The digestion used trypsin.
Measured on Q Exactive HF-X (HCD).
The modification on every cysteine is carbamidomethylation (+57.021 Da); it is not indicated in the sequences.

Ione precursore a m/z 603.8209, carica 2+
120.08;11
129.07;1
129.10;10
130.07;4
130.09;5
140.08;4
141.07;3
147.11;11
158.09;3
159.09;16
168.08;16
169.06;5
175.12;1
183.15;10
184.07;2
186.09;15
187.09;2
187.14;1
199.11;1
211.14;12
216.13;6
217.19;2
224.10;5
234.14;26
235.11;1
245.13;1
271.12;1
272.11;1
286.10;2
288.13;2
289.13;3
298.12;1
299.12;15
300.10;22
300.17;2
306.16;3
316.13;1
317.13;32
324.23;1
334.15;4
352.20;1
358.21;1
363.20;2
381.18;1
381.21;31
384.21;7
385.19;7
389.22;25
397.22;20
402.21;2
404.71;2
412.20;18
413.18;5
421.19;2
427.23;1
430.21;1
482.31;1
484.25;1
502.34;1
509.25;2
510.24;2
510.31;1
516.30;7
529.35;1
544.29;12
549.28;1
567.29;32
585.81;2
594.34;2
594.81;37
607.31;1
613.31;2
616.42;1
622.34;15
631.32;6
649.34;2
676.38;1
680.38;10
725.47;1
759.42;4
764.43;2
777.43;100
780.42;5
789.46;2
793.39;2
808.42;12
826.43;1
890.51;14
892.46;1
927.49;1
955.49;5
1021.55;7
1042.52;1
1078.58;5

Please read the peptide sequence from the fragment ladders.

Precursor m/z 603.8209, charge 2+, neutral mass 1205.627 Da.

y ladder from the C-terminus, baseline water + proton = 19.018:
y1 147.11: +128.09 = K
y2 234.14: +87.03 = S
y3 381.21: +147.07 = F
y4 567.29: +186.08 = W
y5 680.38: +113.09 = L/I
y6 777.43: +97.05 = P
y7 890.51: +113.08 = L/I
y8 1021.55: +131.04 = M
y9 1078.58: +57.03 = G
Last y ion to whole peptide (MH+): 128.05 = Q

The b series is read from the N-terminus and starts from a proton (1.007):
b2 186.09: +185.08 = a mass that would fit A + N, or G + Q
b3 317.13: +131.04 = M
b4 430.21: +113.08 = L/I
b? 826.43: +396.22 = a stretch that the mass alone does not identify
How far from the last b ion to MH+ minus water? 362.19 = a stretch that the mass alone does not identify

The spectrum is assigned to QGMLPLWFSK, calculated mass 1205.627 Da. The mass differences alone cannot distinguish L from I.

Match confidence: 99%
Matched peaks:
147.11	y1
234.14	y2
381.21	y3
567.29	y4
680.38	y5
777.43	y6
389.22	y6^2+
890.51	y7
1021.55	y8
1078.58	y9
186.09	b2
317.13	b3
430.21	b4
826.43	b7
129.10	y1-18
130.09	y1-17
216.13	y2-18
363.20	y3-18
549.28	y4-18
759.42	y6-18
168.08	b2-18
169.06	b2-17
299.12	b3-18
300.10	b3-17
412.20	b4-18
413.18	b4-17
509.25	b5-18
510.24	b5-17
622.34	b6-18
808.42	b7-18
955.49	b8-18
1042.52	b9-18
158.09	a2
289.13	a3
402.21	a4
594.81	precursor-18^2+
183.15	internal LP-28
211.14	internal LP
235.11	internal FS
245.13	internal ML
300.17	internal LW
306.16	internal WF-28
324.23	internal LPL
334.15	internal WF
397.22	internal PLW
421.19	internal WFS
510.31	internal LPLW
544.29	internal PLWF
631.32	internal PLWFS
120.08	F immonium
159.09	W immonium